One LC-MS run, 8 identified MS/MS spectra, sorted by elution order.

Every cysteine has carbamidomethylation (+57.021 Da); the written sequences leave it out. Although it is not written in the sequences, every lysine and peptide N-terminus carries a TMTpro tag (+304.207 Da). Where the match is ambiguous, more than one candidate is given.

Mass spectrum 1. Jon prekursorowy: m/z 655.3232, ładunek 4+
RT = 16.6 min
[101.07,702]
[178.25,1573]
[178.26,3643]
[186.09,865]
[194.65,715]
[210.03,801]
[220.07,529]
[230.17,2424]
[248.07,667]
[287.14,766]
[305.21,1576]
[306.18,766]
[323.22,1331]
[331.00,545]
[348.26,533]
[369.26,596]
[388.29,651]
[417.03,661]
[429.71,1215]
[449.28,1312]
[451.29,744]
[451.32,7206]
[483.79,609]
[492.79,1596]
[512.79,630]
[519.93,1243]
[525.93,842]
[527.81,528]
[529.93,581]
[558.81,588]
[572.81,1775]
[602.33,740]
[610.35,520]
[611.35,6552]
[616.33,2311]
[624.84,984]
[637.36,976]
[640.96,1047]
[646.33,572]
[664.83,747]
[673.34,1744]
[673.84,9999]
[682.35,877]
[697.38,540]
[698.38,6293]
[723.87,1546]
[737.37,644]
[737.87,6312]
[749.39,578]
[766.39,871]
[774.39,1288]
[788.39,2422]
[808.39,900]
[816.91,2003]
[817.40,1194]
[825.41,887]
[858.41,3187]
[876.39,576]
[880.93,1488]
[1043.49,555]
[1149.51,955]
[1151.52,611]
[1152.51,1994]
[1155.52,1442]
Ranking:
1. KCSCSDQTGQCSCK, very high, 99%
Bonds covered: 13 of 13
Organism: Mus musculus
Observed mass: 2617.264 Da
What each peak is: 101.07 -> imm Q, 186.09 -> internal-GQ, 220.07 -> internal-CS-CO, 248.07 -> internal-CS, 287.14 -> internal-QTG, 305.21 -> cleaved tag, 306.18 -> y2 2+, 369.26 -> b1 2+, 429.71 -> y4 2+, 449.28 -> b2 2+, 451.32 -> y1, 483.79 -> b3-H2O 2+, 492.79 -> b3 2+, 572.81 -> b4 2+, 611.35 -> y2, 616.33 -> b5 2+, 664.83 -> b6-H2O 2+, 673.84 -> b6 2+, 698.38 -> y3, 737.87 -> b7 2+, 788.39 -> b8 2+, 808.39 -> b9-NH3 2+, 816.91 -> b9 2+, 858.41 -> y4, 880.93 -> b10 2+, 1043.49 -> y6

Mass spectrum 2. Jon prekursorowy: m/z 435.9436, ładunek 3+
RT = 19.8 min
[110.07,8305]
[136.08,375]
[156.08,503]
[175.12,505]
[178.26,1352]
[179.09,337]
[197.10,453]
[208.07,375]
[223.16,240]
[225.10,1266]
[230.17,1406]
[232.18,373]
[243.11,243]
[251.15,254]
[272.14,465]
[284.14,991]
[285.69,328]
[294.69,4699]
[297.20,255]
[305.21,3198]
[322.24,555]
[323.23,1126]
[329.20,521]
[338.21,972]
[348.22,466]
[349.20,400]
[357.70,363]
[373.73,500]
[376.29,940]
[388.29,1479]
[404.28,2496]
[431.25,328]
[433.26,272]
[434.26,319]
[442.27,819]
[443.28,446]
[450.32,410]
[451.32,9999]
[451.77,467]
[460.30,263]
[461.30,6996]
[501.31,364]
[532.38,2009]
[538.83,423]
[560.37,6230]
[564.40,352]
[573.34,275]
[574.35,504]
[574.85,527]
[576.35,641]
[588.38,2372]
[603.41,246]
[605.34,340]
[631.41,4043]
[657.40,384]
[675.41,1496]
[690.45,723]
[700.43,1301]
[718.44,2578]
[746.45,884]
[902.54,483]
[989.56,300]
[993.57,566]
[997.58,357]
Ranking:
1. VGVASHK, very high, 99%
Bonds covered: 6 of 6
Organism: Mus musculus
Observed mass: 1304.809 Da
What each peak is: 110.07 -> imm H, 197.10 -> internal-SH-CO, 225.10 -> internal-SH, 294.69 -> y2 2+, 305.21 -> cleaved tag, 329.20 -> y3-H2O 2+, 338.21 -> y3 2+, 373.73 -> y4 2+, 376.29 -> a1, 404.28 -> b1, 451.32 -> y1, 451.77 -> y6 2+, 461.30 -> b2, 532.38 -> a3, 560.37 -> b3, 588.38 -> y2, 603.41 -> a4, 631.41 -> b4, 657.40 -> y3-H2O, 675.41 -> y3, 690.45 -> a5, 700.43 -> b5-H2O, 718.44 -> b5, 746.45 -> y4, 902.54 -> y6

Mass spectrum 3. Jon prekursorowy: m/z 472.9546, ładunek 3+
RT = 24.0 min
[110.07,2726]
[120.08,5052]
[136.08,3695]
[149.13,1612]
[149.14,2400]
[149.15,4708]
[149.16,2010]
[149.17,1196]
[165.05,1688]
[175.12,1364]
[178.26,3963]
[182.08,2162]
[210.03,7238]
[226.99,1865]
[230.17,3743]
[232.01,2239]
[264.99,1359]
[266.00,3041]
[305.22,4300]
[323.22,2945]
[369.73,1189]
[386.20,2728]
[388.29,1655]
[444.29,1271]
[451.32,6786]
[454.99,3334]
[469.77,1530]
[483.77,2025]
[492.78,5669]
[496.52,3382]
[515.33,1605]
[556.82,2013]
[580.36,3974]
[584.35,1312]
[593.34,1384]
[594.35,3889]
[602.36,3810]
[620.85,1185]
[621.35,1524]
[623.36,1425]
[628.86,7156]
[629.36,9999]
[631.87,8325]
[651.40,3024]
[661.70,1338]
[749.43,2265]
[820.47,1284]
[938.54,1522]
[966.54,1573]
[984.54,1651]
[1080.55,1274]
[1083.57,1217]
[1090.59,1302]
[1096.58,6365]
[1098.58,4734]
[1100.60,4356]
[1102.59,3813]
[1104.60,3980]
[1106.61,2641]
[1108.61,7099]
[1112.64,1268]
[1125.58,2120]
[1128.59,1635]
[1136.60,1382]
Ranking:
1. RASFAEK, high, 90%
Bonds covered: 3 of 6
Organism: Mus musculus
Observed mass: 1415.842 Da
What each peak is: 120.08 -> imm F, 305.22 -> cleaved tag, 451.32 -> y1, 483.77 -> b6 2+, 515.33 -> b2-NH3, 580.36 -> y2, 602.36 -> b3-NH3, 651.40 -> y3, 749.43 -> b4-NH3, 820.47 -> b5-NH3, 938.54 -> a6, 966.54 -> b6

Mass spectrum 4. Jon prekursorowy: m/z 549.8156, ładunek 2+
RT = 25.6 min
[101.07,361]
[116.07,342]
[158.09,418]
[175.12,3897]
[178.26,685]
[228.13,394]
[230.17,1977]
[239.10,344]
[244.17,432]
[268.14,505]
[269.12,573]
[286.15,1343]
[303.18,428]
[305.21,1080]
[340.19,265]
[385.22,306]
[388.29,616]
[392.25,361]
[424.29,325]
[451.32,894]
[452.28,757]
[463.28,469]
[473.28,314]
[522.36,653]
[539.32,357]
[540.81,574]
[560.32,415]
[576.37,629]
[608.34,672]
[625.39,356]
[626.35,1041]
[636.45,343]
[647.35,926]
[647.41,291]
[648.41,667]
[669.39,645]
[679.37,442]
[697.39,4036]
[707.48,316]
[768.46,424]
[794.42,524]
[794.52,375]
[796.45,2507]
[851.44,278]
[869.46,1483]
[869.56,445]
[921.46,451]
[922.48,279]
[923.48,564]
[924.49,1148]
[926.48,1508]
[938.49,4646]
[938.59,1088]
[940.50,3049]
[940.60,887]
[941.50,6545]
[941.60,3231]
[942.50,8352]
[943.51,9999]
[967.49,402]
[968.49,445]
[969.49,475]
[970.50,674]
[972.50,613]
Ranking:
1. FSSAVQR, very high, 99%
Bonds covered: 6 of 6
Organism: Mus musculus
Observed mass: 1097.617 Da
What each peak is: 101.07 -> imm Q, 158.09 -> y1-NH3, 175.12 -> y1, 286.15 -> y2-NH3, 303.18 -> y2, 305.21 -> cleaved tag, 385.22 -> y3-NH3, 424.29 -> a1, 452.28 -> b1, 473.28 -> y4, 539.32 -> b2, 540.81 -> prec-H2O 2+, 560.32 -> y5, 608.34 -> b3-H2O, 626.35 -> b3, 647.35 -> y6, 669.39 -> a4, 679.37 -> b4-H2O, 697.39 -> b4, 768.46 -> a5, 796.45 -> b5

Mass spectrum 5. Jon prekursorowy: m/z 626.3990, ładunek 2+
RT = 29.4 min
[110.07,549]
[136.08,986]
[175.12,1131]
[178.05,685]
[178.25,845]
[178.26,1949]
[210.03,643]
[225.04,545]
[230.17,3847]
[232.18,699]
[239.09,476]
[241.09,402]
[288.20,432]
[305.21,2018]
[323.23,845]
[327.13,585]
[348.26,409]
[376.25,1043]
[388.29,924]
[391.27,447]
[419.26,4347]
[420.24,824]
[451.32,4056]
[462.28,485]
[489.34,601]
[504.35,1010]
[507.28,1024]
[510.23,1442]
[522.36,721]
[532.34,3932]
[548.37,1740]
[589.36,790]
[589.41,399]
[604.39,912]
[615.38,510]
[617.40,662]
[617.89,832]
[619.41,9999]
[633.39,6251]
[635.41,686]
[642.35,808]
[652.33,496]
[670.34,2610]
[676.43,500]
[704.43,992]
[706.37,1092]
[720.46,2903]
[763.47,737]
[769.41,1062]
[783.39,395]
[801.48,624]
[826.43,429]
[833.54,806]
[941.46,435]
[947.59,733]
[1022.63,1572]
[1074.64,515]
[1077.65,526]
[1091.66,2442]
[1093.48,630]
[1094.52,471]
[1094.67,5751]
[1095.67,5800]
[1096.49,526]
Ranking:
1. AGVTAPK, high, 95%
Bonds covered: 5 of 6
Organism: Mus musculus
Observed mass: 1250.783 Da
What each peak is: 305.21 -> cleaved tag, 348.26 -> a1, 376.25 -> b1, 451.32 -> y1, 504.35 -> a3, 532.34 -> b3, 548.37 -> y2, 615.38 -> b4-H2O, 617.40 -> prec-H2O 2+, 617.89 -> prec-NH3 2+, 619.41 -> y3, 633.39 -> b4, 676.43 -> a5, 704.43 -> b5, 720.46 -> y4, 801.48 -> b6

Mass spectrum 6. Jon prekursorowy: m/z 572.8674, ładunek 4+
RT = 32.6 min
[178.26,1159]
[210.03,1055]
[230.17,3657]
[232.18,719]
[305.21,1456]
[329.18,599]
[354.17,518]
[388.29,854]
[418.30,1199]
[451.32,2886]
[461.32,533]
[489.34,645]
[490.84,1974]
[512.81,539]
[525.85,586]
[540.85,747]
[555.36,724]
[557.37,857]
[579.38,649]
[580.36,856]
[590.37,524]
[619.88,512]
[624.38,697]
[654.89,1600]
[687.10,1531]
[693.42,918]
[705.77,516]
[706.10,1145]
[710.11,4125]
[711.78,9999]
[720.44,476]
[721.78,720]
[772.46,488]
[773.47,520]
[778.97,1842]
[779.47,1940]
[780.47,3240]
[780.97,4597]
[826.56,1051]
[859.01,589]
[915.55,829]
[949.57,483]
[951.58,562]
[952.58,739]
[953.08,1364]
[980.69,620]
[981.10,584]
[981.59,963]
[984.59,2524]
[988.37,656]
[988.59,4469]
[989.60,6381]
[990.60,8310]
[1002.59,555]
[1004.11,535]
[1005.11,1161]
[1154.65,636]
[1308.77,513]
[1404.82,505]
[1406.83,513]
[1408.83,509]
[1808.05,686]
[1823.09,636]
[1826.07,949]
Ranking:
1. LAKEEEPKK, high, 90%
Bonds covered: 6 of 8
Organism: Mus musculus
Observed mass: 2287.440 Da
What each peak is: 305.21 -> cleaved tag, 418.30 -> b1, 451.32 -> y1, 489.34 -> b2, 490.84 -> y3 2+, 525.85 -> b4 2+, 555.36 -> y4 2+, 590.37 -> b5 2+, 619.88 -> y5 2+, 624.38 -> y8 3+, 654.89 -> b6 2+, 1308.77 -> b6

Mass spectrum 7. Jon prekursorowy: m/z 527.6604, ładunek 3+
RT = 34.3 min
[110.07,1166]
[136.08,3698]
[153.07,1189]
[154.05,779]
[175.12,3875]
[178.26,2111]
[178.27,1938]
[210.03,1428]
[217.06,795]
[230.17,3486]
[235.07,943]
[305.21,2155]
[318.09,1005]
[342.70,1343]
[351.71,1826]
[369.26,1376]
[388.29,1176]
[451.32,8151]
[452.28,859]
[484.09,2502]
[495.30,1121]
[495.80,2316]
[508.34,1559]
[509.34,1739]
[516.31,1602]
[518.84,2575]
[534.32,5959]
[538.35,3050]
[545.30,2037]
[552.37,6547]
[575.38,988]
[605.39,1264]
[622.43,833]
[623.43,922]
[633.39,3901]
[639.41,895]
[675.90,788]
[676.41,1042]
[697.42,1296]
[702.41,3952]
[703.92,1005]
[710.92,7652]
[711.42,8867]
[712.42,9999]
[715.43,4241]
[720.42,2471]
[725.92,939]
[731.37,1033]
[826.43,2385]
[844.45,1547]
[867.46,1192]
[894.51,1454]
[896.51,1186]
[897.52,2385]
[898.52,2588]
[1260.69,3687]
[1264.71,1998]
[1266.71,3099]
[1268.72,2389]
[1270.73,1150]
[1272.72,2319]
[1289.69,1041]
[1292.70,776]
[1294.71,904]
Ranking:
1. KLGELQER, high, 90%
Bonds covered: 6 of 7
Organism: Mus musculus
Observed mass: 1579.959 Da
What each peak is: 175.12 -> y1, 305.21 -> cleaved tag, 369.26 -> b1 2+, 518.84 -> b4 2+, 545.30 -> y4, 575.38 -> b5 2+, 639.41 -> b6 2+, 731.37 -> y6, 844.45 -> y7
Probably mixed in: AGTVSM[+15.9949]YTK [z=3] - 451.32 -> y1, 534.32 -> b3, 552.37 -> y2, 633.39 -> b4, 715.43 -> y3, 720.42 -> b5, 867.46 -> b6

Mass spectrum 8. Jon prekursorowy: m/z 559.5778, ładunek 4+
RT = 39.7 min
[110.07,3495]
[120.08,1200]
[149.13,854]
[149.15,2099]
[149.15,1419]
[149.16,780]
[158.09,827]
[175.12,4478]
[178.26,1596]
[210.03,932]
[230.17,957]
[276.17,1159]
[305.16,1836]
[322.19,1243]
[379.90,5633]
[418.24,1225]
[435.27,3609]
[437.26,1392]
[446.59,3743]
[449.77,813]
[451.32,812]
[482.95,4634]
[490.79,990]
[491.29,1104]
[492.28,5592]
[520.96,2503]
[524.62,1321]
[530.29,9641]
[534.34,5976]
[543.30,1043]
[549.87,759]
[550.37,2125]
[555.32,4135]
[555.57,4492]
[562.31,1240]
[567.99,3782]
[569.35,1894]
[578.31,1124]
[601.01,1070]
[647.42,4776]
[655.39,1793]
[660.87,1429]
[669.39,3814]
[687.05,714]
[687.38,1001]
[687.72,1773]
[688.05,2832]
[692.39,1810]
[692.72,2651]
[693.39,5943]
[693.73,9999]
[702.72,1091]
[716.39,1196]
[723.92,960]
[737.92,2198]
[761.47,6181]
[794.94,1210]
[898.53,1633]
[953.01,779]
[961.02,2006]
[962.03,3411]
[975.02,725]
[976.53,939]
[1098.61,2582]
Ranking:
1. KREDAEHNLVLFR, very high, 99%
Bonds covered: 8 of 12
Organism: Mus musculus
Observed mass: 2234.282 Da
What each peak is: 110.07 -> imm H, 120.08 -> imm F, 158.09 -> y1-NH3, 175.12 -> y1, 305.16 -> y2-NH3, 322.19 -> y2, 379.90 -> b4 3+, 418.24 -> y3-NH3, 435.27 -> y3, 446.59 -> b6 3+, 449.77 -> y7 2+, 492.28 -> b7 3+, 530.29 -> b8 3+, 534.34 -> y4, 555.32 -> prec-NH3 4+, 555.57 -> prec-NH3 4+ iso1, 567.99 -> b9 3+, 569.35 -> b4 2+, 601.01 -> b10 3+, 647.42 -> y5, 660.87 -> b6-NH3 2+, 669.39 -> b6 2+, 737.92 -> b7 2+, 761.47 -> y6, 794.94 -> b8 2+, 898.53 -> y7, 1098.61 -> y9

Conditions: The sample material stems from Mus musculus. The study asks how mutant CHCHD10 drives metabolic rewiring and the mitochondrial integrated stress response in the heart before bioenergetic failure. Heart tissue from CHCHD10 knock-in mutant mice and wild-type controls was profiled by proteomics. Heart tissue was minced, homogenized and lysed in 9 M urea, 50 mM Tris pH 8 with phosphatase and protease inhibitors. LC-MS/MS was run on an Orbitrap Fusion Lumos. Sample conditions: material: heart. Cleavage enzyme: trypsin. Fragmentation by HCD; spectra measured on Orbitrap Fusion Lumos.